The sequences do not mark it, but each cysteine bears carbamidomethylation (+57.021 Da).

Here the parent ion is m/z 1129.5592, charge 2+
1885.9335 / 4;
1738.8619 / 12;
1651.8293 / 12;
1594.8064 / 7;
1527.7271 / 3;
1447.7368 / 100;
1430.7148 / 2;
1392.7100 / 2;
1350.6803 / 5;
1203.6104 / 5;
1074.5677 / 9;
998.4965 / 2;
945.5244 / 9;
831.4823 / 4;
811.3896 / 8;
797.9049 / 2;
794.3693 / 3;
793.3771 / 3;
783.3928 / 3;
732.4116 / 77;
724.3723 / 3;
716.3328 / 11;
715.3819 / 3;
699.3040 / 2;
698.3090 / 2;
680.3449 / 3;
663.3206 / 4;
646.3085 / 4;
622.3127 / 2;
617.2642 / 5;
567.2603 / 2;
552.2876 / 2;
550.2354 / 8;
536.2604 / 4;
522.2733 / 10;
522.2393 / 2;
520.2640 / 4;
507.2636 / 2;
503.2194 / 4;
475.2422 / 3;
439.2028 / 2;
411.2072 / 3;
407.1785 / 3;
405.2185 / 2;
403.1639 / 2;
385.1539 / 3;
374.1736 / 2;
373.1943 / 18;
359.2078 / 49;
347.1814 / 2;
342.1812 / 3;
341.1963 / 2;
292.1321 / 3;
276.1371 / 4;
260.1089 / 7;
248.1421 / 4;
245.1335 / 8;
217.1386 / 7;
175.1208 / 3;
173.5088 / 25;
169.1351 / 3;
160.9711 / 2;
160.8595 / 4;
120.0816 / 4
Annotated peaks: {"175.1208": "y1 +R", "359.2078": "y3 +PS", "522.2733": "y4 +Y", "732.4116": "y6 +PL", "831.4823": "y7 +V", "945.5244": "y8 +N", "1074.5677": "y9 +E", "1203.6104": "y10 +E", "1350.6803": "y11 +F", "1447.7368": "y12 +P", "724.3723": "y12++", "1594.8064": "y13 +F", "797.9049": "y13++", "1651.8293": "y14 +G", "1738.8619": "y15 +S", "1885.9335": "y16 +F", "245.1335": "b2 +LM", "373.1943": "b3 +Q", "520.2640": "b4 +F", "811.3896": "b7 +SGF", "341.1963": "y3-H2O", "342.1812": "y3-NH3", "715.3819": "y6-NH3", "1430.7148": "y12-NH3", "998.4965": "y17-H2O++", "646.3085": "b6-H2O", "793.3771": "b7-H2O", "794.3693": "b7-NH3", "217.1386": "a2", "783.3928": "a7", "248.1421": "int QF-CO", "260.1089": "int MQ", "276.1371": "int QF", "292.1321": "int FSG", "374.1736": "int PFE", "407.1785": "int MQF", "439.2028": "int FSGF", "503.2194": "int PFEE", "617.2642": "int PFEEN", "716.3328": "int PFEENV", "120.0816": "imm(F)"}
Possible sequences:
1. LMQFSGFPFEENVPLYPSR (prob. 99%)
PTMs: none
Calculated mass: 2257.0878 Da
Mass error: +7.1 ppm
Bonds covered: 15 of 18
From protein: Thiol-specific monooxygenase (FMO1, P38866)
Location: 71-89
Protein's organism: Saccharomyces cerevisiae

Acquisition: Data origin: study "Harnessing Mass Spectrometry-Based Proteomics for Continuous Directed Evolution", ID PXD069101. Taxonomy: Saccharomyces cerevisiae. The proteins had been digested by trypsin. Peptides were fragmented with HCD.